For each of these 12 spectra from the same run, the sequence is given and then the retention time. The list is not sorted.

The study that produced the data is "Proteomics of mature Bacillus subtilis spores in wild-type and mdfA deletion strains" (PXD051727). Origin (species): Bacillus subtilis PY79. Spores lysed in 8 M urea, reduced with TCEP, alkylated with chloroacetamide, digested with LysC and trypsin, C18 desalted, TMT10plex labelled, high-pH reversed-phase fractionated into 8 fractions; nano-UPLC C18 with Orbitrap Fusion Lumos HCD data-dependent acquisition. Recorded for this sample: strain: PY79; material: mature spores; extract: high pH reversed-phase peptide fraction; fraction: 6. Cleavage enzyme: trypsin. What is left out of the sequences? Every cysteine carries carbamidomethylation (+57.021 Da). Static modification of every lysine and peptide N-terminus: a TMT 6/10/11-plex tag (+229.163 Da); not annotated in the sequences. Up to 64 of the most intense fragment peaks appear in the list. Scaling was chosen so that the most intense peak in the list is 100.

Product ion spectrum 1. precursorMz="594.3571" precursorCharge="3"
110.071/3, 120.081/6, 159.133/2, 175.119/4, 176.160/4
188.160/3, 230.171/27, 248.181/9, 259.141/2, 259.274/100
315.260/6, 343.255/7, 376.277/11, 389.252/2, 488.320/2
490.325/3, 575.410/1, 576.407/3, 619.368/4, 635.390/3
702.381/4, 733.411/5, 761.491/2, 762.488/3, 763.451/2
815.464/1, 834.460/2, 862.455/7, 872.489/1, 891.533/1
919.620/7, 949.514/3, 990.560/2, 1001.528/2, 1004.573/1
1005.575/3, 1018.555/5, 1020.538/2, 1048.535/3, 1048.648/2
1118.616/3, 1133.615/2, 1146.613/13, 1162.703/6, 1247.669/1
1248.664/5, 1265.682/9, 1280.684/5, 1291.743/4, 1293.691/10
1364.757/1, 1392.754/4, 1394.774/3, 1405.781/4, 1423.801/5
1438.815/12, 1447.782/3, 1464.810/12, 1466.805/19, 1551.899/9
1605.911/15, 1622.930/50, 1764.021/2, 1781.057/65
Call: LFENEWKK (prob. 0.99)
Peak assignments:
110.071/3 (none), 120.081/6 (F immonium), 159.133/2 (none), 175.119/4 (none), 176.160/4 (none)
188.160/3 (none), 230.171/27 (tag ion), 248.181/9 (none), 259.141/2 (none), 259.274/100 (none)
315.260/6 (a1), 343.255/7 (b1), 376.277/11 (y1), 389.252/2 (none), 488.320/2 (none)
490.325/3 (b2), 575.410/1 (none), 576.407/3 (none), 619.368/4 (b3), 635.390/3 (none)
702.381/4 (none), 733.411/5 (b4), 761.491/2 (none), 762.488/3 (none), 763.451/2 (none)
815.464/1 (none), 834.460/2 (a5), 862.455/7 (b5), 872.489/1 (none), 891.533/1 (none)
919.620/7 (y3), 949.514/3 (none), 990.560/2 (none), 1001.528/2 (none), 1004.573/1 (none)
1005.575/3 (none), 1018.555/5 (none), 1020.538/2 (a6), 1048.535/3 (b6), 1048.648/2 (none)
1118.616/3 (none), 1133.615/2 (none), 1146.613/13 (none), 1162.703/6 (y5), 1247.669/1 (none)
1248.664/5 (none), 1265.682/9 (none), 1280.684/5 (none), 1291.743/4 (y6), 1293.691/10 (none)
1364.757/1 (none), 1392.754/4 (none), 1394.774/3 (none), 1405.781/4 (none), 1423.801/5 (none)
1438.815/12 (y7), 1447.782/3 (none), 1464.810/12 (none), 1466.805/19 (none), 1551.899/9 (none)
1605.911/15 (none), 1622.930/50 (none), 1764.021/2 (none), 1781.057/65 (parent)
RT: 63.4 min

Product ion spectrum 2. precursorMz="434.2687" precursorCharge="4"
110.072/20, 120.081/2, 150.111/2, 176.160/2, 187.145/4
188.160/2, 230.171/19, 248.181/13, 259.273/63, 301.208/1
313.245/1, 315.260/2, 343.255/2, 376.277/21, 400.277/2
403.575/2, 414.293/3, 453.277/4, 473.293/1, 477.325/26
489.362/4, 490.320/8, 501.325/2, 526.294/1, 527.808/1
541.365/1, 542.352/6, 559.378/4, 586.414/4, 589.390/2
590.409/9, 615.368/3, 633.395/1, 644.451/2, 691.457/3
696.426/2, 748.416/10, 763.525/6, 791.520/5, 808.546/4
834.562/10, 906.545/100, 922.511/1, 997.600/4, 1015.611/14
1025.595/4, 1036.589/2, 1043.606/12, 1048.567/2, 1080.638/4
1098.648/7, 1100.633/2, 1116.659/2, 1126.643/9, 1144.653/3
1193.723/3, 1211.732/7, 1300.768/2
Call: KGFDHTLTK (prob. 0.99)
Peak assignments:
110.072/20 (H immonium), 120.081/2 (F immonium), 150.111/2 (none), 176.160/2 (none), 187.145/4 (none)
188.160/2 (none), 230.171/19 (tag ion), 248.181/13 (none), 259.273/63 (none), 301.208/1 (none)
313.245/1 (none), 315.260/2 (none), 343.255/2 (none), 376.277/21 (y1), 400.277/2 (none)
403.575/2 (none), 414.293/3 (none), 453.277/4 (none), 473.293/1 (none), 477.325/26 (y2)
489.362/4 (none), 490.320/8 (none), 501.325/2 (none), 526.294/1 (none), 527.808/1 (none)
541.365/1 (none), 542.352/6 (none), 559.378/4 (none), 586.414/4 (none), 589.390/2 (none)
590.409/9 (y3), 615.368/3 (none), 633.395/1 (none), 644.451/2 (b2), 691.457/3 (y4)
696.426/2 (none), 748.416/10 (none), 763.525/6 (a3), 791.520/5 (b3), 808.546/4 (none)
834.562/10 (none), 906.545/100 (b4), 922.511/1 (none), 997.600/4 (none), 1015.611/14 (a5)
1025.595/4 (b5-H2O), 1036.589/2 (none), 1043.606/12 (b5), 1048.567/2 (none), 1080.638/4 (none)
1098.648/7 (none), 1100.633/2 (none), 1116.659/2 (a6), 1126.643/9 (b6-H2O), 1144.653/3 (b6)
1193.723/3 (none), 1211.732/7 (none), 1300.768/2 (none)
RT: 38.5 min

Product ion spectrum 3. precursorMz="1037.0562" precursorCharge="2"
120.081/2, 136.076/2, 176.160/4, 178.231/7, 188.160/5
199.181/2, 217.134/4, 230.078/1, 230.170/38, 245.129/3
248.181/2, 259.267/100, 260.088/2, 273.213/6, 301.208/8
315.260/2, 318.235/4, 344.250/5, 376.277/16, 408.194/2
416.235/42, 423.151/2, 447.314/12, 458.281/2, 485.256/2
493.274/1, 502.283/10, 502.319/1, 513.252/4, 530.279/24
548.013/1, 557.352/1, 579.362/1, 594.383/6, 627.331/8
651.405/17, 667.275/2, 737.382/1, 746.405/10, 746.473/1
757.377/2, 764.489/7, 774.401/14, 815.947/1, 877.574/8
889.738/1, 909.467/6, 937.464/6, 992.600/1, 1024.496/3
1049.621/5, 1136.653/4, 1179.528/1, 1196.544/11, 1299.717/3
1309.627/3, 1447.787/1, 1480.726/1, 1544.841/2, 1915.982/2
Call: ADNPFYSGDLLGFAK (prob. 0.99)
Peak assignments:
120.081/2 (F immonium), 136.076/2 (Y immonium), 176.160/4 (none), 178.231/7 (none), 188.160/5 (none)
199.181/2 (none), 217.134/4 (int(PF-CO)), 230.078/1 (int(DN)), 230.170/38 (tag ion), 245.129/3 (int(PF))
248.181/2 (none), 259.267/100 (none), 260.088/2 (int(SGD)), 273.213/6 (a1), 301.208/8 (b1)
315.260/2 (none), 318.235/4 (none), 344.250/5 (none), 376.277/16 (y1), 408.194/2 (int(PFY))
416.235/42 (b2), 423.151/2 (int(YSGD)), 447.314/12 (y2), 458.281/2 (none), 485.256/2 (none)
493.274/1 (none), 502.283/10 (a3), 502.319/1 (none), 513.252/4 (b3-NH3), 530.279/24 (b3)
548.013/1 (none), 557.352/1 (none), 579.362/1 (none), 594.383/6 (y3), 627.331/8 (b4)
651.405/17 (y4), 667.275/2 (int(PFYSGD)), 737.382/1 (none), 746.405/10 (a5), 746.473/1 (none)
757.377/2 (b5-NH3), 764.489/7 (y5), 774.401/14 (b5), 815.947/1 (none), 877.574/8 (y6)
889.738/1 (none), 909.467/6 (a6), 937.464/6 (b6), 992.600/1 (y7), 1024.496/3 (b7)
1049.621/5 (y8), 1136.653/4 (y9), 1179.528/1 (b9-NH3), 1196.544/11 (b9), 1299.717/3 (y10)
1309.627/3 (b10), 1447.787/1 (none), 1480.726/1 (none), 1544.841/2 (none), 1915.982/2 (none)
RT: 94.7 min

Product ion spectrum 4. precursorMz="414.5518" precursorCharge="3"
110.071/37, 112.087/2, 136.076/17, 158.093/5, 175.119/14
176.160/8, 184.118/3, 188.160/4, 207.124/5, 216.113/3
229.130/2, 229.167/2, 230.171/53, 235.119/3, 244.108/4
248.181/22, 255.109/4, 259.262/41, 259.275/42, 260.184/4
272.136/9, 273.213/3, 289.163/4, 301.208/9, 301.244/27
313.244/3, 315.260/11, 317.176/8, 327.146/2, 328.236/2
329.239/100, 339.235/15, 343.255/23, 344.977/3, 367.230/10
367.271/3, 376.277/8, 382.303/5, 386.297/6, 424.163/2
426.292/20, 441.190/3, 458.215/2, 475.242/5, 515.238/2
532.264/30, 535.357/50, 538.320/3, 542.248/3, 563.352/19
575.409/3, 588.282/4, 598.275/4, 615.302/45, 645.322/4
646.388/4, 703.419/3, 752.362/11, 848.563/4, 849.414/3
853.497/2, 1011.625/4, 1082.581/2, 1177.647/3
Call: VPHM[+15.9949]GWNR (prob. 0.99)
Peak assignments:
110.071/37 (H immonium), 112.087/2 (R-NH3 immonium), 136.076/17 (none), 158.093/5 (y1-NH3), 175.119/14 (y1)
176.160/8 (none), 184.118/3 (none), 188.160/4 (none), 207.124/5 (int(PH-CO)), 216.113/3 (int(GW-CO))
229.130/2 (none), 229.167/2 (none), 230.171/53 (tag ion), 235.119/3 (int(PH)), 244.108/4 (int(GW))
248.181/22 (none), 255.109/4 (none), 259.262/41 (none), 259.275/42 (none), 260.184/4 (none)
272.136/9 (y2-NH3), 273.213/3 (none), 289.163/4 (y2), 301.208/9 (none), 301.244/27 (a1)
313.244/3 (none), 315.260/11 (none), 317.176/8 (none), 327.146/2 (none), 328.236/2 (none)
329.239/100 (b1), 339.235/15 (none), 343.255/23 (none), 344.977/3 (none), 367.230/10 (none)
367.271/3 (none), 376.277/8 (none), 382.303/5 (none), 386.297/6 (none), 424.163/2 (none)
426.292/20 (b2), 441.190/3 (none), 458.215/2 (y3-NH3), 475.242/5 (y3), 515.238/2 (y4-NH3)
532.264/30 (y4), 535.357/50 (a3), 538.320/3 (none), 542.248/3 (none), 563.352/19 (b3)
575.409/3 (none), 588.282/4 (none), 598.275/4 (none), 615.302/45 (y5-CH4SO), 645.322/4 (none)
646.388/4 (b4-CH4SO), 703.419/3 (none), 752.362/11 (y6-CH4SO), 848.563/4 (none), 849.414/3 (y7-CH4SO)
853.497/2 (none), 1011.625/4 (none), 1082.581/2 (none), 1177.647/3 (none)
RT: 26.9 min

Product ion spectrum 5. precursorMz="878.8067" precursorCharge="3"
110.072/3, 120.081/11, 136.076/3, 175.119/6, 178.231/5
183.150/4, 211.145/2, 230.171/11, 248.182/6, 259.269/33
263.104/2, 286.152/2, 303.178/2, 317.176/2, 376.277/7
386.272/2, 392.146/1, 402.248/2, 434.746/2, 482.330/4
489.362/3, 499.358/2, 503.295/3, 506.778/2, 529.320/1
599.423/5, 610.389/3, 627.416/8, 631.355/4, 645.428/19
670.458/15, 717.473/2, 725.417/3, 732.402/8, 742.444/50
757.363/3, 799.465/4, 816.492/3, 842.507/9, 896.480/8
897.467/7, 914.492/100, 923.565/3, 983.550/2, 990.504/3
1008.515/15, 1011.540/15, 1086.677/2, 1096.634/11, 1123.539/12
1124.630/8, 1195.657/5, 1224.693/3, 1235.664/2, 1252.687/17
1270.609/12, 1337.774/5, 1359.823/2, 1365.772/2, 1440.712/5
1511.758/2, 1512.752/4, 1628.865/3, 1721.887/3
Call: RIQNGDPIAGLFDEFTQTVQR (prob. 0.90)
Peak assignments:
110.072/3 (none), 120.081/11 (F immonium), 136.076/3 (none), 175.119/6 (y1), 178.231/5 (none)
183.150/4 (none), 211.145/2 (none), 230.171/11 (tag ion), 248.182/6 (none), 259.269/33 (none)
263.104/2 (none), 286.152/2 (y2-NH3), 303.178/2 (y2), 317.176/2 (none), 376.277/7 (none)
386.272/2 (b1), 392.146/1 (int(FDE)), 402.248/2 (y3), 434.746/2 (none), 482.330/4 (b2-NH3)
489.362/3 (none), 499.358/2 (b2), 503.295/3 (y4), 506.778/2 (none), 529.320/1 (none)
599.423/5 (a3), 610.389/3 (b3-NH3), 627.416/8 (b3), 631.355/4 (y5), 645.428/19 (none)
670.458/15 (none), 717.473/2 (none), 725.417/3 (none), 732.402/8 (y6), 742.444/50 (none)
757.363/3 (none), 799.465/4 (none), 816.492/3 (none), 842.507/9 (none), 896.480/8 (b6-NH3)
897.467/7 (none), 914.492/100 (none), 923.565/3 (none), 983.550/2 (none), 990.504/3 (y8-H2O)
1008.515/15 (y8), 1011.540/15 (none), 1086.677/2 (none), 1096.634/11 (none), 1123.539/12 (y9)
1124.630/8 (none), 1195.657/5 (none), 1224.693/3 (none), 1235.664/2 (none), 1252.687/17 (none)
1270.609/12 (y10), 1337.774/5 (none), 1359.823/2 (none), 1365.772/2 (none), 1440.712/5 (y12)
1511.758/2 (y13), 1512.752/4 (none), 1628.865/3 (none), 1721.887/3 (y15)
RT: 106.4 min

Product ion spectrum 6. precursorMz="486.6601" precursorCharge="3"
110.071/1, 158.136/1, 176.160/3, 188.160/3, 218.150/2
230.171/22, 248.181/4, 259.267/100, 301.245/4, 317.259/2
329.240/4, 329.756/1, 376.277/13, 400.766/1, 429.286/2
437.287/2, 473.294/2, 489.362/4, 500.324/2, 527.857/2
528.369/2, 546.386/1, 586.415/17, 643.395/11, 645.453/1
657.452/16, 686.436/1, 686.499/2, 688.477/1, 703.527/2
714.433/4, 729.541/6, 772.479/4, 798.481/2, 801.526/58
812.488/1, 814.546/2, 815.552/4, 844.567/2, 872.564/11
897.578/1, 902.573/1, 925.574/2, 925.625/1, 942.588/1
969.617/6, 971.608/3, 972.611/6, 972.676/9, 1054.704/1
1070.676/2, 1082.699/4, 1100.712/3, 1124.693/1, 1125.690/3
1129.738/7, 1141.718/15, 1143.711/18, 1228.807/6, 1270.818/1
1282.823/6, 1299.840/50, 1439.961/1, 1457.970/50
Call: VKDAPIK (prob. 0.99)
Peak assignments:
110.071/1 (none), 158.136/1 (none), 176.160/3 (none), 188.160/3 (none), 218.150/2 (none)
230.171/22 (tag ion), 248.181/4 (none), 259.267/100 (none), 301.245/4 (a1), 317.259/2 (none)
329.240/4 (b1), 329.756/1 (none), 376.277/13 (y1), 400.766/1 (none), 429.286/2 (none)
437.287/2 (none), 473.294/2 (none), 489.362/4 (y2), 500.324/2 (none), 527.857/2 (none)
528.369/2 (none), 546.386/1 (none), 586.415/17 (y3), 643.395/11 (none), 645.453/1 (none)
657.452/16 (y4), 686.436/1 (none), 686.499/2 (b2), 688.477/1 (none), 703.527/2 (none)
714.433/4 (none), 729.541/6 (none), 772.479/4 (y5), 798.481/2 (none), 801.526/58 (b3)
812.488/1 (none), 814.546/2 (none), 815.552/4 (none), 844.567/2 (a4), 872.564/11 (b4)
897.578/1 (none), 902.573/1 (none), 925.574/2 (none), 925.625/1 (none), 942.588/1 (none)
969.617/6 (b5), 971.608/3 (none), 972.611/6 (none), 972.676/9 (none), 1054.704/1 (a6)
1070.676/2 (none), 1082.699/4 (b6), 1100.712/3 (none), 1124.693/1 (none), 1125.690/3 (none)
1129.738/7 (y6), 1141.718/15 (none), 1143.711/18 (none), 1228.807/6 (none), 1270.818/1 (none)
1282.823/6 (none), 1299.840/50 (none), 1439.961/1 (none), 1457.970/50 (parent)
RT: 37.8 min

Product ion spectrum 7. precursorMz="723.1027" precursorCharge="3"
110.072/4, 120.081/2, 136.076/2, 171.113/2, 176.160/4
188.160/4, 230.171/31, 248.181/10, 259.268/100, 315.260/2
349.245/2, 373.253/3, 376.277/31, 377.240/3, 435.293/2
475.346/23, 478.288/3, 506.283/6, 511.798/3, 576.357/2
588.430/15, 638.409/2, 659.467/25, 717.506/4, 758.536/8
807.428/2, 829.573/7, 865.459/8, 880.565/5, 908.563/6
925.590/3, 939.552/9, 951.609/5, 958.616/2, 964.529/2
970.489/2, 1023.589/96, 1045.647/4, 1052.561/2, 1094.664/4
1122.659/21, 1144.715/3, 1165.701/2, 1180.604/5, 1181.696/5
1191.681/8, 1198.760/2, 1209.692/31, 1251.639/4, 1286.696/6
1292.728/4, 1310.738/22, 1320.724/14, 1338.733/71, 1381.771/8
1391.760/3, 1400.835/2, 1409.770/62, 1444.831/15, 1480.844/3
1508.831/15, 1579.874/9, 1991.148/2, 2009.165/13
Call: SKAYDVSEAVALVK (prob. 0.99)
Peak assignments:
110.072/4 (none), 120.081/2 (none), 136.076/2 (Y immonium), 171.113/2 (int(AV)), 176.160/4 (none)
188.160/4 (none), 230.171/31 (tag ion), 248.181/10 (none), 259.268/100 (none), 315.260/2 (none)
349.245/2 (none), 373.253/3 (b3^2), 376.277/31 (y1), 377.240/3 (none), 435.293/2 (none)
475.346/23 (y2), 478.288/3 (none), 506.283/6 (none), 511.798/3 (none), 576.357/2 (none)
588.430/15 (y3), 638.409/2 (none), 659.467/25 (y4), 717.506/4 (a3), 758.536/8 (y5)
807.428/2 (none), 829.573/7 (y6), 865.459/8 (none), 880.565/5 (a4), 908.563/6 (b4)
925.590/3 (none), 939.552/9 (none), 951.609/5 (none), 958.616/2 (y7), 964.529/2 (none)
970.489/2 (none), 1023.589/96 (b5), 1045.647/4 (y8), 1052.561/2 (none), 1094.664/4 (a6)
1122.659/21 (b6), 1144.715/3 (y9), 1165.701/2 (none), 1180.604/5 (none), 1181.696/5 (a7)
1191.681/8 (b7-H2O), 1198.760/2 (none), 1209.692/31 (b7), 1251.639/4 (none), 1286.696/6 (none)
1292.728/4 (none), 1310.738/22 (a8), 1320.724/14 (b8-H2O), 1338.733/71 (b8), 1381.771/8 (a9)
1391.760/3 (b9-H2O), 1400.835/2 (none), 1409.770/62 (b9), 1444.831/15 (none), 1480.844/3 (a10)
1508.831/15 (b10), 1579.874/9 (b11), 1991.148/2 (none), 2009.165/13 (none)
RT: 70.0 min

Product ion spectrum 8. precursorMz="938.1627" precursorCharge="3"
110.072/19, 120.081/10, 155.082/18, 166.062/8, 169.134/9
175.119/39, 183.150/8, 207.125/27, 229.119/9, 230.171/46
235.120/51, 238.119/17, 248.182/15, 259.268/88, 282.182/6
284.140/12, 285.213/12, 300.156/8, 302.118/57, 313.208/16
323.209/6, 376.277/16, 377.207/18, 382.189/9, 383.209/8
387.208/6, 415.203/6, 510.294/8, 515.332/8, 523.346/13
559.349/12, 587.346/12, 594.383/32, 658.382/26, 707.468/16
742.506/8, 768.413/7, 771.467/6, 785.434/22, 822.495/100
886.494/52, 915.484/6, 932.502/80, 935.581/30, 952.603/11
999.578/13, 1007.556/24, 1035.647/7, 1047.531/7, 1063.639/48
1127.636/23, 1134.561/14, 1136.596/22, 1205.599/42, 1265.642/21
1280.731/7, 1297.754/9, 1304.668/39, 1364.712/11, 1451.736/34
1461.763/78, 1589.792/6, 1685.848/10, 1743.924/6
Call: M[+15.9949]PIALDLQPHFVASDFPWVIDR (prob. 0.99)
Peak assignments:
110.072/19 (H immonium), 120.081/10 (F immonium), 155.082/18 (none), 166.062/8 (none), 169.134/9 (none)
175.119/39 (y1), 183.150/8 (none), 207.125/27 (none), 229.119/9 (none), 230.171/46 (tag ion)
235.120/51 (none), 238.119/17 (none), 248.182/15 (none), 259.268/88 (none), 282.182/6 (int(PIA))
284.140/12 (none), 285.213/12 (none), 300.156/8 (int(ALD)), 302.118/57 (none), 313.208/16 (none)
323.209/6 (none), 376.277/16 (none), 377.207/18 (b1), 382.189/9 (int(PHF)), 383.209/8 (int(PWV))
387.208/6 (none), 415.203/6 (none), 510.294/8 (int(PIALD)), 515.332/8 (none), 523.346/13 (b3-CH4SO)
559.349/12 (a3), 587.346/12 (b3), 594.383/32 (b4-CH4SO), 658.382/26 (b4), 707.468/16 (b5-CH4SO)
742.506/8 (none), 768.413/7 (y6-NH3), 771.467/6 (b5), 785.434/22 (y6), 822.495/100 (b6-CH4SO)
886.494/52 (b6), 915.484/6 (y7-NH3), 932.502/80 (y7), 935.581/30 (b7-CH4SO), 952.603/11 (none)
999.578/13 (b7), 1007.556/24 (none), 1035.647/7 (none), 1047.531/7 (y8), 1063.639/48 (b8-CH4SO)
1127.636/23 (b8), 1134.561/14 (y9), 1136.596/22 (none), 1205.599/42 (y10), 1265.642/21 (none)
1280.731/7 (none), 1297.754/9 (b10-CH4SO), 1304.668/39 (y11), 1364.712/11 (none), 1451.736/34 (y12)
1461.763/78 (none), 1589.792/6 (none), 1685.848/10 (y14), 1743.924/6 (none)
RT: 106.6 min

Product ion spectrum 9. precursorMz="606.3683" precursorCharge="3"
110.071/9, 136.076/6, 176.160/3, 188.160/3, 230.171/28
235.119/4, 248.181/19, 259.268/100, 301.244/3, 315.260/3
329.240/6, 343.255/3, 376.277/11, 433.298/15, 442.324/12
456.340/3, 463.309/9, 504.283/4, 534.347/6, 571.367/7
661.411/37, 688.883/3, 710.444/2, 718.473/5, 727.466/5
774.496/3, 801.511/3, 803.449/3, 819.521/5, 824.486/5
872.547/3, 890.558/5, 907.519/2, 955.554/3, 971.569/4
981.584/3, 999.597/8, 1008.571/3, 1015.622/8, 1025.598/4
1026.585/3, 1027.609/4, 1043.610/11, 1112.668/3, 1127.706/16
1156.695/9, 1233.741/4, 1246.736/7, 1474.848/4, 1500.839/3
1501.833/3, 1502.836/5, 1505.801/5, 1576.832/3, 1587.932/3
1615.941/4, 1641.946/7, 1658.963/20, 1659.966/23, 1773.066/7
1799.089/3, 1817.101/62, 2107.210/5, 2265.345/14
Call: LIDRNTTIPTSK (prob. 0.99)
Peak assignments:
110.071/9 (none), 136.076/6 (none), 176.160/3 (none), 188.160/3 (none), 230.171/28 (tag ion)
235.119/4 (none), 248.181/19 (none), 259.268/100 (none), 301.244/3 (none), 315.260/3 (a1)
329.240/6 (none), 343.255/3 (b1), 376.277/11 (y1), 433.298/15 (none), 442.324/12 (none)
456.340/3 (b2), 463.309/9 (y2), 504.283/4 (none), 534.347/6 (none), 571.367/7 (b3)
661.411/37 (y4), 688.883/3 (none), 710.444/2 (b4-NH3), 718.473/5 (none), 727.466/5 (b4)
774.496/3 (y5), 801.511/3 (none), 803.449/3 (none), 819.521/5 (none), 824.486/5 (b5-NH3)
872.547/3 (none), 890.558/5 (none), 907.519/2 (none), 955.554/3 (none), 971.569/4 (none)
981.584/3 (none), 999.597/8 (none), 1008.571/3 (none), 1015.622/8 (none), 1025.598/4 (b7-H2O)
1026.585/3 (b7-NH3), 1027.609/4 (none), 1043.610/11 (b7), 1112.668/3 (none), 1127.706/16 (none)
1156.695/9 (b8), 1233.741/4 (none), 1246.736/7 (y9), 1474.848/4 (y11), 1500.839/3 (none)
1501.833/3 (none), 1502.836/5 (none), 1505.801/5 (none), 1576.832/3 (none), 1587.932/3 (none)
1615.941/4 (none), 1641.946/7 (none), 1658.963/20 (none), 1659.966/23 (none), 1773.066/7 (none)
1799.089/3 (none), 1817.101/62 (parent), 2107.210/5 (none), 2265.345/14 (none)
RT: 48.3 min

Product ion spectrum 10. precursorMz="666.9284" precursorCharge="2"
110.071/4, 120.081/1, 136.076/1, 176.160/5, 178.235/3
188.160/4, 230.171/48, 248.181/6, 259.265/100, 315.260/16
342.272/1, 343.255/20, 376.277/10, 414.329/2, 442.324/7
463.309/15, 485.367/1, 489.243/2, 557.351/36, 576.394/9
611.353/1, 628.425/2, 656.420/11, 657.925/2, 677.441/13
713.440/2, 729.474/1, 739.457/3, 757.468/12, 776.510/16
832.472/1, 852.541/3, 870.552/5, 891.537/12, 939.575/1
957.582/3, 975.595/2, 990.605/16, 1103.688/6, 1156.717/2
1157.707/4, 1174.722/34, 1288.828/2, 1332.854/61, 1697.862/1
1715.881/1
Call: IVDVTLSK (prob. 0.99)
Peak assignments:
110.071/4 (none), 120.081/1 (none), 136.076/1 (none), 176.160/5 (none), 178.235/3 (none)
188.160/4 (none), 230.171/48 (tag ion), 248.181/6 (none), 259.265/100 (none), 315.260/16 (a1)
342.272/1 (none), 343.255/20 (b1), 376.277/10 (y1), 414.329/2 (a2), 442.324/7 (b2)
463.309/15 (y2), 485.367/1 (none), 489.243/2 (none), 557.351/36 (b3), 576.394/9 (y3)
611.353/1 (none), 628.425/2 (a4), 656.420/11 (b4), 657.925/2 (parent-H2O^2), 677.441/13 (y4)
713.440/2 (none), 729.474/1 (a5), 739.457/3 (b5-H2O), 757.468/12 (b5), 776.510/16 (y5)
832.472/1 (none), 852.541/3 (b6-H2O), 870.552/5 (b6), 891.537/12 (y6), 939.575/1 (b7-H2O)
957.582/3 (b7), 975.595/2 (none), 990.605/16 (y7), 1103.688/6 (none), 1156.717/2 (none)
1157.707/4 (none), 1174.722/34 (none), 1288.828/2 (none), 1332.854/61 (parent), 1697.862/1 (none)
1715.881/1 (none)
RT: 65.1 min

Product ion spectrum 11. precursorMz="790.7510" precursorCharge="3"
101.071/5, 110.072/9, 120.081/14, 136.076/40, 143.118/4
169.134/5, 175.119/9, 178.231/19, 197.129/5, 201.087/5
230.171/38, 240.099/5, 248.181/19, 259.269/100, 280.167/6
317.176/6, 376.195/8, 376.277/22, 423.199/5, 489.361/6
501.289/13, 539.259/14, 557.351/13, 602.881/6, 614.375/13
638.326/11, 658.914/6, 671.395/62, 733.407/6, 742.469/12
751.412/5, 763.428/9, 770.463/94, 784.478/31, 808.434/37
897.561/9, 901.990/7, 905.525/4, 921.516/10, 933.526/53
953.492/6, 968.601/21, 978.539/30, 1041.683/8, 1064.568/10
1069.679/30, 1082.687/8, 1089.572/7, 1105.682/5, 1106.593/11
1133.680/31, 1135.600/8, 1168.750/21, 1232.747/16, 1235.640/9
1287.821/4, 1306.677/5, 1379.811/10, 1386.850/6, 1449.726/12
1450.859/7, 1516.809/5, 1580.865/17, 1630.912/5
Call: AAELGVYMAEQGIGLVYGGSR (prob. 0.99)
Peak assignments:
101.071/5 (Q immonium), 110.072/9 (none), 120.081/14 (none), 136.076/40 (Y immonium), 143.118/4 (none)
169.134/5 (none), 175.119/9 (y1), 178.231/19 (none), 197.129/5 (none), 201.087/5 (int(AE))
230.171/38 (tag ion), 240.099/5 (none), 248.181/19 (none), 259.269/100 (none), 280.167/6 (none)
317.176/6 (none), 376.195/8 (y4), 376.277/22 (none), 423.199/5 (none), 489.361/6 (none)
501.289/13 (b3), 539.259/14 (y5), 557.351/13 (none), 602.881/6 (none), 614.375/13 (b4)
638.326/11 (y6), 658.914/6 (none), 671.395/62 (b5), 733.407/6 (y7-H2O), 742.469/12 (a6)
751.412/5 (y7), 763.428/9 (none), 770.463/94 (b6), 784.478/31 (none), 808.434/37 (y8)
897.561/9 (none), 901.990/7 (none), 905.525/4 (none), 921.516/10 (y9), 933.526/53 (b7)
953.492/6 (none), 968.601/21 (none), 978.539/30 (y10), 1041.683/8 (none), 1064.568/10 (b8)
1069.679/30 (none), 1082.687/8 (none), 1089.572/7 (y11-NH3), 1105.682/5 (none), 1106.593/11 (y11)
1133.680/31 (none), 1135.600/8 (b9), 1168.750/21 (none), 1232.747/16 (none), 1235.640/9 (y12)
1287.821/4 (none), 1306.677/5 (y13), 1379.811/10 (none), 1386.850/6 (none), 1449.726/12 (b12)
1450.859/7 (none), 1516.809/5 (none), 1580.865/17 (none), 1630.912/5 (none)
RT: 108.9 min

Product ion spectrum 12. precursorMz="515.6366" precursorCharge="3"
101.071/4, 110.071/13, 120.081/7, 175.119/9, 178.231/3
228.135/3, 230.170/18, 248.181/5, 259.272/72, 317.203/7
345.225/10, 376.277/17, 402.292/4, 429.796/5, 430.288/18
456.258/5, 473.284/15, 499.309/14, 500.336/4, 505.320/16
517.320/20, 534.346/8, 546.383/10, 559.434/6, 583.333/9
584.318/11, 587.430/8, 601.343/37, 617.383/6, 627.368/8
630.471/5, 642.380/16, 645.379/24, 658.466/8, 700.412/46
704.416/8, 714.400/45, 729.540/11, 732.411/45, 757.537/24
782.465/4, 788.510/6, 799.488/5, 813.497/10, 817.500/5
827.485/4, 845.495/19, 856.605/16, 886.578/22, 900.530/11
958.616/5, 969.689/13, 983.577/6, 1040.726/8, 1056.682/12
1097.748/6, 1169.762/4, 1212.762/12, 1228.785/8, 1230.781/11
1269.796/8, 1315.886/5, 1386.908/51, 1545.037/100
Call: SLSQSLVQQGIR (prob. 0.99)
Peak assignments:
101.071/4 (Q immonium), 110.071/13 (none), 120.081/7 (none), 175.119/9 (y1), 178.231/3 (none)
228.135/3 (none), 230.170/18 (tag ion), 248.181/5 (none), 259.272/72 (none), 317.203/7 (b1)
345.225/10 (y3), 376.277/17 (none), 402.292/4 (a2), 429.796/5 (none), 430.288/18 (b2)
456.258/5 (y4-NH3), 473.284/15 (y4), 499.309/14 (b3-H2O), 500.336/4 (none), 505.320/16 (none)
517.320/20 (b3), 534.346/8 (none), 546.383/10 (none), 559.434/6 (none), 583.333/9 (none)
584.318/11 (y5-NH3), 587.430/8 (none), 601.343/37 (y5), 617.383/6 (a4), 627.368/8 (b4-H2O)
630.471/5 (none), 642.380/16 (none), 645.379/24 (b4), 658.466/8 (none), 700.412/46 (y6)
704.416/8 (a5), 714.400/45 (b5-H2O), 729.540/11 (none), 732.411/45 (b5), 757.537/24 (none)
782.465/4 (none), 788.510/6 (none), 799.488/5 (none), 813.497/10 (y7), 817.500/5 (a6)
827.485/4 (b6-H2O), 845.495/19 (b6), 856.605/16 (none), 886.578/22 (none), 900.530/11 (y8)
958.616/5 (none), 969.689/13 (none), 983.577/6 (none), 1040.726/8 (none), 1056.682/12 (none)
1097.748/6 (none), 1169.762/4 (none), 1212.762/12 (none), 1228.785/8 (none), 1230.781/11 (none)
1269.796/8 (none), 1315.886/5 (none), 1386.908/51 (none), 1545.037/100 (none)
RT: 52.3 min